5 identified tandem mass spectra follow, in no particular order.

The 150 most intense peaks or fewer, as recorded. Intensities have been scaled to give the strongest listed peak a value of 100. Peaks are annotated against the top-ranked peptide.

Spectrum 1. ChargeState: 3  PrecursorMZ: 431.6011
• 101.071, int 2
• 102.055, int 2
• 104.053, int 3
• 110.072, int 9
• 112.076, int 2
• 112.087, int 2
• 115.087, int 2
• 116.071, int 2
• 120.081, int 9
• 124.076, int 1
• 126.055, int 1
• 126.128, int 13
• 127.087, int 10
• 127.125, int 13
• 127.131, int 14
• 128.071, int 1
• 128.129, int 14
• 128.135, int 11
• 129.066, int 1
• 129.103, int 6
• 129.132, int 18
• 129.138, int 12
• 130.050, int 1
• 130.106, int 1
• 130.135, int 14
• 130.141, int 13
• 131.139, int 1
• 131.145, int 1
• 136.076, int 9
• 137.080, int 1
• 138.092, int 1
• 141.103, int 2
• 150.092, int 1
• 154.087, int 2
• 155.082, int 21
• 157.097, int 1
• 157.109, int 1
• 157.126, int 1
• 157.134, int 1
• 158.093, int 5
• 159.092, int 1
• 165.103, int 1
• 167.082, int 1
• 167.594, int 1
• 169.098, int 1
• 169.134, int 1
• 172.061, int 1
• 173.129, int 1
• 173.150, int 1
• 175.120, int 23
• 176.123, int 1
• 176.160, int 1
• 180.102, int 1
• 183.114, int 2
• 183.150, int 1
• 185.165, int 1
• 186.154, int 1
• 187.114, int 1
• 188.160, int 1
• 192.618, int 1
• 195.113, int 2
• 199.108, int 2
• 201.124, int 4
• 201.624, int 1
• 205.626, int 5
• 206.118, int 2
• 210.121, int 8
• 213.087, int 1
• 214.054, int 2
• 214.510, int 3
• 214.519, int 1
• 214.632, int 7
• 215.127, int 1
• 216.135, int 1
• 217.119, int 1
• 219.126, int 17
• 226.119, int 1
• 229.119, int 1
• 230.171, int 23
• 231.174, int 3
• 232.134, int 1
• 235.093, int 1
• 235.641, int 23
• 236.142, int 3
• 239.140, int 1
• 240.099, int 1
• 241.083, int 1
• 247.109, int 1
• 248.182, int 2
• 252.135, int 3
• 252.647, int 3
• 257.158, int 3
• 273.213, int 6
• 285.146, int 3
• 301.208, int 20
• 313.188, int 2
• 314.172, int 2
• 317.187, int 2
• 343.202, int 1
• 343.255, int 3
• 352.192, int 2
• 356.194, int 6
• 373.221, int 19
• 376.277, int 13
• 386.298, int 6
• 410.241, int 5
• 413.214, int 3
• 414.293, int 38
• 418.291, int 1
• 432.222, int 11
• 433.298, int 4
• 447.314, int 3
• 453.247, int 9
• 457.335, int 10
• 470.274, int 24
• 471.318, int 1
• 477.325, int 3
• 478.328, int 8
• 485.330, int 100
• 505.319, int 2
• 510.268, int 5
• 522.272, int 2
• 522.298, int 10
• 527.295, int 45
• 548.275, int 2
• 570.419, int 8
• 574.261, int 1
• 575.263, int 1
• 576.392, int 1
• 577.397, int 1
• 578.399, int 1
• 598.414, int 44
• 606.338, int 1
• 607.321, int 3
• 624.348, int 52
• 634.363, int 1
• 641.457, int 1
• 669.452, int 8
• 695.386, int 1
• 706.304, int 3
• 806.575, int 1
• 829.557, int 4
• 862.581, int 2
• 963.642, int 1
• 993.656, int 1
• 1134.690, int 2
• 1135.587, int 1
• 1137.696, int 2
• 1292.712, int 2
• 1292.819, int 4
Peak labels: 485.330 b3+, 624.348 y6+, 527.295 y5+, 598.414 b4+, 414.293 b2+, 470.274 y4+, 235.641 y4++, 175.120 y1+, 230.171 cleaved tag, 155.082 internal PG, 301.208 b1+, 373.221 y3+, 129.132 tag reporter, 128.129 tag reporter, 130.135 tag reporter, 127.131 tag reporter, 126.128 tag reporter, 127.125 tag reporter, 130.141 tag reporter, 129.138 tag reporter, 128.135 tag reporter, 457.335 a3+, 127.087 internal PG-CO, 453.247 y4-NH3+, 669.452 b5+, 570.419 a4+, 386.298 a2+, 273.213 a1+, 356.194 y3-NH3+, 510.268 y5-NH3+, 158.093 y1-NH3+, 607.321 y6-NH3+, 252.135 internal PGP, 231.174 cleaved tag M+1, 236.142 y4++ M+1, 112.087 Imm-R-NH3, 199.108 internal PT, 195.113 internal PP, 141.103 internal AP-CO, 169.098 internal AP, 131.145 tag reporter, 131.139 tag reporter, 695.386 y7+, 641.457 a5+, 157.109 y1-H2O+, 226.119 internal APG, 606.338 y6-H2O+, 187.114 y3++, 176.123 y1+ M+1
Peptide: [TMT6plex]-ALALAPGPPTR
Posterior probability: 0.99
Calculated monoisotopic mass: 1291.7815 Da
Mass error: -0.0 ppm

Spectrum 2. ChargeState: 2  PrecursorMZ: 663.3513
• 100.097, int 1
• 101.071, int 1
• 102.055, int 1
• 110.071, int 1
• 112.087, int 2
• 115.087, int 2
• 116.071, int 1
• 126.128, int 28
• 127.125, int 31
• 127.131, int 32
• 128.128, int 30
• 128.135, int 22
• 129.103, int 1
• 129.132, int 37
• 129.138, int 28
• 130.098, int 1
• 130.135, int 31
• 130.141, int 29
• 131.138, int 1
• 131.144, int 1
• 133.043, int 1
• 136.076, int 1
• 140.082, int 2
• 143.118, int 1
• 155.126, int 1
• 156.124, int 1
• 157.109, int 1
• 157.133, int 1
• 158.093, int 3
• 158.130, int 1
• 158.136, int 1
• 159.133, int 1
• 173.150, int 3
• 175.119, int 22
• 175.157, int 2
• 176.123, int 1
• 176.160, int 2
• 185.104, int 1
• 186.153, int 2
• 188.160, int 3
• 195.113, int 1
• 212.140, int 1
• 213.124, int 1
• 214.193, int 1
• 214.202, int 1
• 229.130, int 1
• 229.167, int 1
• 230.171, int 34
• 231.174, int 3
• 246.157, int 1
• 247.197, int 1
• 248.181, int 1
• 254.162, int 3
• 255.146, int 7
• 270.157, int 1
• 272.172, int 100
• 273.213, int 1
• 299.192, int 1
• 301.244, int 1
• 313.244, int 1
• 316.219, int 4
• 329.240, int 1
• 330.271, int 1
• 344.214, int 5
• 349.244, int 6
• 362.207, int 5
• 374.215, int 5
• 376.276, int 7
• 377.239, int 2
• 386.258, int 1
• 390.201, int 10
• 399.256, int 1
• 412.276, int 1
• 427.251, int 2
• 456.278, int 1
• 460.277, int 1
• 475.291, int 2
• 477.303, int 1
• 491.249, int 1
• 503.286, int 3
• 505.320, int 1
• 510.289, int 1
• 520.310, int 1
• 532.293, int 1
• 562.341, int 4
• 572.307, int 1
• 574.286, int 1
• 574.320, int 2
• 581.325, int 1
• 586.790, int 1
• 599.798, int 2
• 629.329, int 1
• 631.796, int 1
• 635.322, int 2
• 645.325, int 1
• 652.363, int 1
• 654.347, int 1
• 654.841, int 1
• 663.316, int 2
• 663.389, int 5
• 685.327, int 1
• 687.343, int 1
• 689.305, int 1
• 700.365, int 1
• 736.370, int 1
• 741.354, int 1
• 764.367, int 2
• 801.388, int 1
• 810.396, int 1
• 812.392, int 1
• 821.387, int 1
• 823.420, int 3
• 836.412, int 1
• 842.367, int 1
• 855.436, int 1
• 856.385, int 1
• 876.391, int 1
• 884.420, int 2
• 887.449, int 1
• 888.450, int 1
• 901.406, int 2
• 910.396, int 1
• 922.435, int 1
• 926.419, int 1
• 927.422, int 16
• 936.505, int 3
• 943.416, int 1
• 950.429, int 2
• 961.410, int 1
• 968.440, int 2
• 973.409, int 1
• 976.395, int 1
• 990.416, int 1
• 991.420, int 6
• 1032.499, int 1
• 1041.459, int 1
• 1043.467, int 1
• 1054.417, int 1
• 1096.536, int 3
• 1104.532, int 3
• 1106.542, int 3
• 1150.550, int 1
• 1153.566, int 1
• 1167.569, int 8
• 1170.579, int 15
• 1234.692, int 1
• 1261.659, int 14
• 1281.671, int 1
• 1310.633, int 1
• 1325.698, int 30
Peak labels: 129.132 tag reporter, 230.171 cleaved tag, 127.131 tag reporter, 130.135 tag reporter, 127.125 tag reporter, 128.128 tag reporter, 1325.698 parent+, 130.141 tag reporter, 129.138 tag reporter, 126.128 tag reporter, 128.135 tag reporter, 390.201 b1+, 376.276 y1+, 362.207 a1+, 562.341 y3+, 823.420 y5+, 503.286 b2+, 936.505 y6+, 231.174 cleaved tag M+1, 950.429 b6+, 475.291 a2+, 635.322 a3+, 764.367 b4+, 131.138 tag reporter, 821.387 b5+, 922.435 a6+, 505.320 y2+, 131.144 tag reporter, 736.370 a4+, 654.347 parent-H2O++, 102.055 Imm-E, 133.043 Imm-C(cam)
Peptide: [TMT6plex]-C[Carbamidomethyl]LC[Carbamidomethyl]TGEK[TMT6plex]
Posterior probability: 0.90
Calculated monoisotopic mass: 1324.6885 Da
Mass error: -0.3 ppm

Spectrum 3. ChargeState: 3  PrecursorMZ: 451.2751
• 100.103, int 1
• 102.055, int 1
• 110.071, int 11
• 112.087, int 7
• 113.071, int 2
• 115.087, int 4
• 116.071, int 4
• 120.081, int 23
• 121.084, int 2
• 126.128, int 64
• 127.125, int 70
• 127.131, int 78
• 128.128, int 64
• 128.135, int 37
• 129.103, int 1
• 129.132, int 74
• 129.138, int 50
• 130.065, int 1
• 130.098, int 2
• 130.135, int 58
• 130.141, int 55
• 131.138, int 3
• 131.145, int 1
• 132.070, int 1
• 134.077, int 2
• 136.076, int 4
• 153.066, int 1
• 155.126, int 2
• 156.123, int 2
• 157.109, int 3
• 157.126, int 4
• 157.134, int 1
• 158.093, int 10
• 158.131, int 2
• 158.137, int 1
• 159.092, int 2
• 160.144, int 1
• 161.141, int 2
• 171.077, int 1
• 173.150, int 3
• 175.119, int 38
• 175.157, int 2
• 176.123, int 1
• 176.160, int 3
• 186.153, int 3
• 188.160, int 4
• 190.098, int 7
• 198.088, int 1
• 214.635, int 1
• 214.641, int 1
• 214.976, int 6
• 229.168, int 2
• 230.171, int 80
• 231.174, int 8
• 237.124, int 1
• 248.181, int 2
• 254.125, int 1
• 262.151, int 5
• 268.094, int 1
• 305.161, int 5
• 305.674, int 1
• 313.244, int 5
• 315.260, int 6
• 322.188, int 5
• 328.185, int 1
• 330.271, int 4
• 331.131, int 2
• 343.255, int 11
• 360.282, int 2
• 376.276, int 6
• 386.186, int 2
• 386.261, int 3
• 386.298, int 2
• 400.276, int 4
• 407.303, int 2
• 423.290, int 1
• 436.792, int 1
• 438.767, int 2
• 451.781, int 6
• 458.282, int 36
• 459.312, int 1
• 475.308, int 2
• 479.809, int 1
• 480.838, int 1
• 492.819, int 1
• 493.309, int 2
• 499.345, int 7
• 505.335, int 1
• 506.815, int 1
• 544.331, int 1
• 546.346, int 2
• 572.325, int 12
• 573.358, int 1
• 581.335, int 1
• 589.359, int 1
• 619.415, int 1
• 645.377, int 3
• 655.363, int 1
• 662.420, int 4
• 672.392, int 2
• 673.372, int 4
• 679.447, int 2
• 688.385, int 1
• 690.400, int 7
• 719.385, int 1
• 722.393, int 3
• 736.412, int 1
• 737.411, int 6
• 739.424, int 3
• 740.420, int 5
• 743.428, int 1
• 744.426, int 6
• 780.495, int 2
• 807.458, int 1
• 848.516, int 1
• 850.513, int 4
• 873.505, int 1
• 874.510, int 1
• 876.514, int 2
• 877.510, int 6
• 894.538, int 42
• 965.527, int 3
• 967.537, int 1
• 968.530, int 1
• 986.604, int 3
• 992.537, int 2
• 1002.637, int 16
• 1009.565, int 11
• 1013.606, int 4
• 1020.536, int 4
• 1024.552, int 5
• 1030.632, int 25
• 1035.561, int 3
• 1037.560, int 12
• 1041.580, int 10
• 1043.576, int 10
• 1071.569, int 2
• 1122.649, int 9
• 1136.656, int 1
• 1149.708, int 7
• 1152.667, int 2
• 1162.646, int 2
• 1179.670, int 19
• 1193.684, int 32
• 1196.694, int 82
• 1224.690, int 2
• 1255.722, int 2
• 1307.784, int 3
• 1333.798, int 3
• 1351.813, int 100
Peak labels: 1351.813 parent+, 230.171 cleaved tag, 127.131 tag reporter, 129.132 tag reporter, 127.125 tag reporter, 128.128 tag reporter, 126.128 tag reporter, 130.135 tag reporter, 130.141 tag reporter, 129.138 tag reporter, 894.538 y5+, 175.119 y1+, 128.135 tag reporter, 458.282 b2+, 1030.632 b5+, 120.081 Imm-F, 1002.637 a5+, 572.325 b3+, 343.255 b1+, 1009.565 y6+, 158.093 y1-NH3+, 231.174 cleaved tag M+1, 112.087 Imm-R-NH3, 315.260 a1+, 877.510 y5-NH3+, 305.161 y2-NH3+, 322.188 y2+, 1013.606 b5-NH3+, 662.420 y3-NH3+, 673.372 b4+, 157.109 y1-H2O+, 645.377 a4+, 131.138 tag reporter, 679.447 y3+, 780.495 y4+, 438.767 y5-H2O++, 992.537 y6-NH3+, 121.084 Imm-F M+1, 176.123 y1+ M+1, 544.331 a3+, 506.815 b5-H2O++, 131.145 tag reporter, 688.385 internal DNTK[TMT6plex], 573.358 internal NTK[TMT6plex], 655.363 b4-H2O+, 589.359 b6++
Peptide: [TMT6plex]-LDNTK[TMT6plex]FR
Posterior probability: 0.99
Calculated monoisotopic mass: 1350.8025 Da
Mass error: +0.7 ppm

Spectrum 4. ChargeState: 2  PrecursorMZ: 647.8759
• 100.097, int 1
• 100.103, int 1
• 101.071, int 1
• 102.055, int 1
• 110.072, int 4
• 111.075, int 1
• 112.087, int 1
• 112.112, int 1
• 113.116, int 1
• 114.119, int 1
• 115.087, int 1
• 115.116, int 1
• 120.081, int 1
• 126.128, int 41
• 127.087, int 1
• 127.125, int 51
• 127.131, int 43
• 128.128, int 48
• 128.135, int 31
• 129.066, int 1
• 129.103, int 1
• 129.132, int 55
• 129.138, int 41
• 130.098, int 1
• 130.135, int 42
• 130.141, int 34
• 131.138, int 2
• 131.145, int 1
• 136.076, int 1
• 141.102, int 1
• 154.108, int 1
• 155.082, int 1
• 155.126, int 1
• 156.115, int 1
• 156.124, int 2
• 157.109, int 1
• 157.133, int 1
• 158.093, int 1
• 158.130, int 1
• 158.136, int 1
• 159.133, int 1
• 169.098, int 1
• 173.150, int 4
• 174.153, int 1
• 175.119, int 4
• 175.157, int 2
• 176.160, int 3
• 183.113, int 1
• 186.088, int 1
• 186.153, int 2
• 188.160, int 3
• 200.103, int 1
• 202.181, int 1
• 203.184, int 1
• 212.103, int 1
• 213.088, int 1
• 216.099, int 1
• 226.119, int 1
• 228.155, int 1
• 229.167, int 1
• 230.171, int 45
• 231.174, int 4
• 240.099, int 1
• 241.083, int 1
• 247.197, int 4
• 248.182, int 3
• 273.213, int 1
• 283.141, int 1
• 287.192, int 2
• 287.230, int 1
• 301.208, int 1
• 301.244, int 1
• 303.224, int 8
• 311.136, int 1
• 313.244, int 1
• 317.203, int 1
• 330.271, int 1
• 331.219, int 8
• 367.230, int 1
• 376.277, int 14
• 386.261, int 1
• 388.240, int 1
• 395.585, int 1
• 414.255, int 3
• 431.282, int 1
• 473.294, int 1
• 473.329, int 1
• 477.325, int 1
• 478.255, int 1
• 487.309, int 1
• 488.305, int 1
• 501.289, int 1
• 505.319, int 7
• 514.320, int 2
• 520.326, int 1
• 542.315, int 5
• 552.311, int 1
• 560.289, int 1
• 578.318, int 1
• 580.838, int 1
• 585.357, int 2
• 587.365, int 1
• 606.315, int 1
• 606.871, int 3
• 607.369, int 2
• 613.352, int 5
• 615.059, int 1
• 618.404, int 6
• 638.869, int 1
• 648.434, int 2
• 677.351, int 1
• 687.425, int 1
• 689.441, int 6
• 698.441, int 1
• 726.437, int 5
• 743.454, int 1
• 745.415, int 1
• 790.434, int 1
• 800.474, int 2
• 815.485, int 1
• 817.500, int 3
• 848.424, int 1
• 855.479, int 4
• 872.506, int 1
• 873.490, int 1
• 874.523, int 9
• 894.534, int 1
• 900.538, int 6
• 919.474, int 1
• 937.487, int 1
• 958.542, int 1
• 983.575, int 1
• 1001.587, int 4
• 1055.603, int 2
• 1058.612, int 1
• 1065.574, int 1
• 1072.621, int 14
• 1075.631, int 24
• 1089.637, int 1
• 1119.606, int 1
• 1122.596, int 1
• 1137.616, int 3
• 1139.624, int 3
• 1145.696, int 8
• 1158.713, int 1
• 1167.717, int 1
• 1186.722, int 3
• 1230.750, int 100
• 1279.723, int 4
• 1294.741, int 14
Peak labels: 129.132 tag reporter, 127.125 tag reporter, 128.128 tag reporter, 230.171 cleaved tag, 127.131 tag reporter, 130.135 tag reporter, 126.128 tag reporter, 129.138 tag reporter, 130.141 tag reporter, 128.135 tag reporter, 376.277 y1+, 1294.741 parent+, 331.219 b1+, 303.224 a1+, 505.319 y2+, 900.538 y6-CH4SO+, 689.441 y4+, 618.404 y3+, 613.352 b4-CH4SO+, 542.315 b3-CH4SO+, 726.437 b5-CH4SO+, 855.479 b6-CH4SO+, 231.174 cleaved tag M+1, 817.500 y5+, 414.255 b2-CH4SO+, 131.138 tag reporter, 800.474 y5-NH3+, 101.071 Imm-Q, 677.351 b4+, 131.145 tag reporter, 606.315 b3+, 478.255 b2+, 919.474 b6+, 790.434 b5+, 487.309 y2-H2O+, 102.055 Imm-E, 578.318 a3+, 638.869 parent-H2O++
Peptide: [TMT6plex]-TM[Oxidation]QALEK[TMT6plex]
Posterior probability: 0.90
Calculated monoisotopic mass: 1293.7368 Da
Mass error: +0.3 ppm

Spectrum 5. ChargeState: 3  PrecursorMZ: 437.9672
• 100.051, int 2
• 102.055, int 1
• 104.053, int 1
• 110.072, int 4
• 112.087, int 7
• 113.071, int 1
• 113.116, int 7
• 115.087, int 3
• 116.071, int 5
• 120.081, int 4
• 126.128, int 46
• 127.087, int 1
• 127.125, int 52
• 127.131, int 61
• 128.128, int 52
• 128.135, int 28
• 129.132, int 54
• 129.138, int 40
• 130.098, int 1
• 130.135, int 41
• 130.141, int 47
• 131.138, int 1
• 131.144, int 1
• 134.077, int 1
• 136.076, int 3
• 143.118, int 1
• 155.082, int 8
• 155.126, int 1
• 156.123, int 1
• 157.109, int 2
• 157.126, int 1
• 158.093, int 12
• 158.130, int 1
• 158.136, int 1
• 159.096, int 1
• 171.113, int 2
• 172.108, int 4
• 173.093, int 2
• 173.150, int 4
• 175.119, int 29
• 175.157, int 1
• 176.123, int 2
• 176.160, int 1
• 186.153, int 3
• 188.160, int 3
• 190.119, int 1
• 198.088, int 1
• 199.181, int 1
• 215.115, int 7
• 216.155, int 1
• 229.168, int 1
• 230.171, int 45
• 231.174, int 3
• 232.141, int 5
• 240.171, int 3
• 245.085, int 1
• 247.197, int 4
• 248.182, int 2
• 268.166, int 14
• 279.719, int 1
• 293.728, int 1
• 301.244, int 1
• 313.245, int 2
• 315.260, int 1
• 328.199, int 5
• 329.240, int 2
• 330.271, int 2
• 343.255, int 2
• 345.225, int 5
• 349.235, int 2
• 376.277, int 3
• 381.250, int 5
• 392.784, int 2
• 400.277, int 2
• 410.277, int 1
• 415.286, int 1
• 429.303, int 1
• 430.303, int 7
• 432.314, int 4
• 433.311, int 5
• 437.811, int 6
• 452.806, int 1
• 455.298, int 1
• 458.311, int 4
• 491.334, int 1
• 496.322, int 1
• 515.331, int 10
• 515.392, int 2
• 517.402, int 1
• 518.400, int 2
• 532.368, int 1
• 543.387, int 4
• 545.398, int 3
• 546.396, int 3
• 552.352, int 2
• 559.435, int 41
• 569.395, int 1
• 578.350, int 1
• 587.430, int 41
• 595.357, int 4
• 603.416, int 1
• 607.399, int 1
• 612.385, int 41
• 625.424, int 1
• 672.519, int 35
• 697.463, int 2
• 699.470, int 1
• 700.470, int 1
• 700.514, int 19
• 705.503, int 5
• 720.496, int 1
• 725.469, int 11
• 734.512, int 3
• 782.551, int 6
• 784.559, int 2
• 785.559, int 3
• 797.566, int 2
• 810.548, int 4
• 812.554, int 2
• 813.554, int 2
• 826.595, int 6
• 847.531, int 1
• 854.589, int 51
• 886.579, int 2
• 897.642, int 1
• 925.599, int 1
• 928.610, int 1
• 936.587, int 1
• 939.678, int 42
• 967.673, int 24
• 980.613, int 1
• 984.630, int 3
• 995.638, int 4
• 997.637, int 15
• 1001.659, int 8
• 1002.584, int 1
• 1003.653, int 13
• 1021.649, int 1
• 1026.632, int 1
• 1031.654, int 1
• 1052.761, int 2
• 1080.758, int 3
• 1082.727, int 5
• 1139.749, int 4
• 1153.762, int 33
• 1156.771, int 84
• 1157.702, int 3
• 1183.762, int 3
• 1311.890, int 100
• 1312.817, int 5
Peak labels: 1311.890 parent+, 127.131 tag reporter, 129.132 tag reporter, 127.125 tag reporter, 128.128 tag reporter, 854.589 b4+, 130.141 tag reporter, 126.128 tag reporter, 230.171 cleaved tag, 939.678 a5+, 559.435 a1+, 612.385 y6+, 130.135 tag reporter, 587.430 b1+, 129.138 tag reporter, 672.519 a2+, 175.119 y1+, 128.135 tag reporter, 967.673 b5+, 700.514 b2+, 268.166 internal LPG, 158.093 y1-NH3+, 725.469 y7+, 515.331 y5+, 215.115 y2-NH3+, 112.087 Imm-R-NH3, 826.595 a4+, 328.199 y3-NH3+, 345.225 y3+, 232.141 y2+, 381.250 internal LPGI, 458.311 y4+, 595.357 y6-NH3+, 1080.758 b6+, 231.174 cleaved tag M+1, 176.123 y1+ M+1, 1052.761 a6+, 797.566 b3+, 157.109 y1-H2O+, 131.138 tag reporter, 532.368 b6-NH3++, 131.144 tag reporter, 569.395 b7++, 159.096 y1-NH3+ M+1
Peptide: [TMT6plex]-K[TMT6plex]LPGIIGR
Posterior probability: 0.99
Calculated monoisotopic mass: 1310.8804 Da
Mass error: -0.5 ppm

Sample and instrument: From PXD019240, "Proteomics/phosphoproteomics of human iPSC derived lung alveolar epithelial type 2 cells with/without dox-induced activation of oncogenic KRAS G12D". The sample analysed here came from Homo sapiens. The peptides result from digestion with trypsin. The instrument was Q Exactive HF-X. Processing: isotope clusters collapsed and converted to charge 1; other peaks left as measured.